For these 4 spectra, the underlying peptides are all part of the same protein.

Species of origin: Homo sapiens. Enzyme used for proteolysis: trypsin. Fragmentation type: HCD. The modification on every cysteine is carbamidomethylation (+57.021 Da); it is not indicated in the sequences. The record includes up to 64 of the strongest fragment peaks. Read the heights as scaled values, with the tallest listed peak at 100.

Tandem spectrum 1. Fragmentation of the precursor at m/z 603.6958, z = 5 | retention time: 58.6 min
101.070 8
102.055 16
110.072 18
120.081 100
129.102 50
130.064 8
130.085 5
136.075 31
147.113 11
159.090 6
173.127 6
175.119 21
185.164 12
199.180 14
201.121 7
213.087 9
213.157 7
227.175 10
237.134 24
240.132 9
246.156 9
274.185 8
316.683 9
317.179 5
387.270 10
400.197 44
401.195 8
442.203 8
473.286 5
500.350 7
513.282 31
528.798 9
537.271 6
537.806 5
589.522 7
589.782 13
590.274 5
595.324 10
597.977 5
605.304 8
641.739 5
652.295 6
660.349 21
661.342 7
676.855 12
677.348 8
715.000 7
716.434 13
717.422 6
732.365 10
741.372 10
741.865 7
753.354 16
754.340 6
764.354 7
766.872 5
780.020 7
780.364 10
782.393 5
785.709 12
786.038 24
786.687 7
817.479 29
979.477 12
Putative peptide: VHYLFPDGKEM(ox)AEEYDEKTSELLVR
Estimated probability: 99%
Competing matches: none
Labelled peaks: 175.119: y(1), 274.185: y(2), 387.270: y(3), 500.350: y(4), 716.434: y(6), 817.479: y(7), 473.286: y(8)²⁺, 537.806: y(9)²⁺, 595.324: y(10)²⁺, 676.855: y(11)²⁺, 741.372: y(12)²⁺, 715.000: y(18)³⁺, 753.354: y(19)³⁺, 785.709: y(20)³⁺, 237.134: b(2), 400.197: b(3), 513.282: b(4), 660.349: b(5), 528.798: y(9)-H2O²⁺, 732.365: y(12)-H2O²⁺, 199.180: int LL-CO, 213.087: int PD, 227.175: int LL, 317.179: int KTS, 102.055: immonium E, 110.072: immonium H, 120.081: immonium F, 136.075: immonium Y, 786.038: y(20)³⁺+i

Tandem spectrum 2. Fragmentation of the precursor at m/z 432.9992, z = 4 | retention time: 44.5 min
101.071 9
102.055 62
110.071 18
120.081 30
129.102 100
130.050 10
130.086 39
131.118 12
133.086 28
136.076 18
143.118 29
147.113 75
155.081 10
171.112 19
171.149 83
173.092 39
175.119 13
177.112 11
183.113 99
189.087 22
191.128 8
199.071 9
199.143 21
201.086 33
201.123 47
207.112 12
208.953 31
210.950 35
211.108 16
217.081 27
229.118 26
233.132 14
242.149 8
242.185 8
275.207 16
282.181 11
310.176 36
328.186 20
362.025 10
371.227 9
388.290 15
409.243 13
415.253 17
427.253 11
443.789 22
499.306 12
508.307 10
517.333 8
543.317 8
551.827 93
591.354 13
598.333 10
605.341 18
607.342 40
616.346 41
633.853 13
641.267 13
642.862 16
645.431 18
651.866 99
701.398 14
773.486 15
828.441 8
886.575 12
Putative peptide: EVVVAESELQKELKK
Estimated probability: 99%
Competing matches: none
Labelled peaks: 147.113: y(1), 275.207: y(2), 388.290: y(3), 517.333: y(4), 645.431: y(5), 773.486: y(6), 886.575: y(7), 443.789: y(7)²⁺, 508.307: y(8)²⁺, 551.827: y(9)²⁺, 616.346: y(10)²⁺, 651.866: y(11)²⁺, 701.398: y(12)²⁺, 229.118: b(2), 328.186: b(3), 427.253: b(4), 129.102: y(1)-H2O, 130.086: y(1)-NH3, 499.306: y(8)-H2O²⁺, 543.317: y(9)-NH3²⁺, 607.342: y(10)-H2O²⁺, 642.862: y(11)-H2O²⁺, 211.108: b(2)-H2O, 310.176: b(3)-H2O, 409.243: b(4)-H2O, 102.055: a(1), 201.123: a(2), 143.118: int VA-CO, 171.112: int VA, 171.149: int VV-CO, 173.092: int AE-CO, 189.087: int ES-CO, 199.071: int ES-H2O, 199.143: int VV, 201.086: int AE, 217.081: int ES, 242.149: int LQ, 242.185: int LK, 371.227: int KEL, 101.071: immonium Q

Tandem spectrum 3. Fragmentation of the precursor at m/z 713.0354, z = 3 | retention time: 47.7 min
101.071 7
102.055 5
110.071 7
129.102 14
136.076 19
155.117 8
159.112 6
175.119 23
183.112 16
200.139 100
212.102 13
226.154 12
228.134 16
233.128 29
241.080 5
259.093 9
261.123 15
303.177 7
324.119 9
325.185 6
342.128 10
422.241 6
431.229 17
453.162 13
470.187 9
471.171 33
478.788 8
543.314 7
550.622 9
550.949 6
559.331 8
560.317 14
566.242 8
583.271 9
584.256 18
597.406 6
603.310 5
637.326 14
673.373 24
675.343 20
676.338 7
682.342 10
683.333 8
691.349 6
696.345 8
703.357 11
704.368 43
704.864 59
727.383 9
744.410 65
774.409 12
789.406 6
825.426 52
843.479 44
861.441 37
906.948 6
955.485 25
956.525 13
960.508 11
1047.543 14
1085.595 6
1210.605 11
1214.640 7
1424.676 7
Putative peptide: NLPYPKDVYSVSVDQKER
Estimated probability: 99%
Competing matches: none
Labelled peaks: 175.119: y(1), 560.317: y(4), 675.343: y(5), 774.409: y(6), 861.441: y(7), 431.229: y(7)²⁺, 960.508: y(8), 1047.543: y(9), 1210.605: y(10), 825.426: y(14)²⁺, 906.948: y(15)²⁺, 955.485: y(16)²⁺, 637.326: y(16)³⁺, 228.134: b(2), 325.185: b(3), 682.342: b(12)²⁺, 200.139: a(2), 603.310: int PKDVY, 101.071: immonium Q, 102.055: immonium E, 136.076: immonium Y

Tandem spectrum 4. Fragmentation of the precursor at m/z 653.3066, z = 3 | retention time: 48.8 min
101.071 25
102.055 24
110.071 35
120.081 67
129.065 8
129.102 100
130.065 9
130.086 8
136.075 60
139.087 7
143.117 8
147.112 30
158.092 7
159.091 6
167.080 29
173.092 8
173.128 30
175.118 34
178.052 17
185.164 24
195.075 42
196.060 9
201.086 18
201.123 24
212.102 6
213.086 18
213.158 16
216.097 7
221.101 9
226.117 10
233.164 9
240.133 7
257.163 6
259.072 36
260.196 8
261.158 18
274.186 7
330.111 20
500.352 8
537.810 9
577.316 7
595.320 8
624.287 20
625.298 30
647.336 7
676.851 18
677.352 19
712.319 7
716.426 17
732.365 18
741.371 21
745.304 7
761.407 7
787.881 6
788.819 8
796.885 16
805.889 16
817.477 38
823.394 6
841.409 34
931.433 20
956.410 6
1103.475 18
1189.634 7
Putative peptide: EM(ox)AEEYDEKTSELLVR
Estimated probability: 99%
Competing matches: none
Labelled peaks: 175.118: y(1), 274.186: y(2), 500.352: y(4), 716.426: y(6), 817.477: y(7), 537.810: y(9)²⁺, 1189.634: y(10), 595.320: y(10)²⁺, 676.851: y(11)²⁺, 741.371: y(12)²⁺, 805.889: y(13)²⁺, 841.409: y(14)²⁺, 158.092: y(1)-NH3, 257.163: y(2)-NH3, 732.365: y(12)-H2O²⁺, 796.885: y(13)-H2O²⁺, 213.086: b(2)-CH4SO, 259.072: b(2)-H2O, 330.111: b(3)-H2O, 102.055: a(1), 136.075: immonium Y, 677.352: y(11)²⁺+i

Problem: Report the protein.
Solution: Protein DPCD (DPCD, Q9BVM2).

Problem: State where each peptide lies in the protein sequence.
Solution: VHYLFPDGKEMAEEYDEKTSELLVR (26-50), EMAEEYDEKTSELLVR (35-50), NLPYPKDVYSVSVDQKER (108-125), EVVVAESELQKELKK (175-189).

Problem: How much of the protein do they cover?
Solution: Covered: 58 of 203 residues = 29%.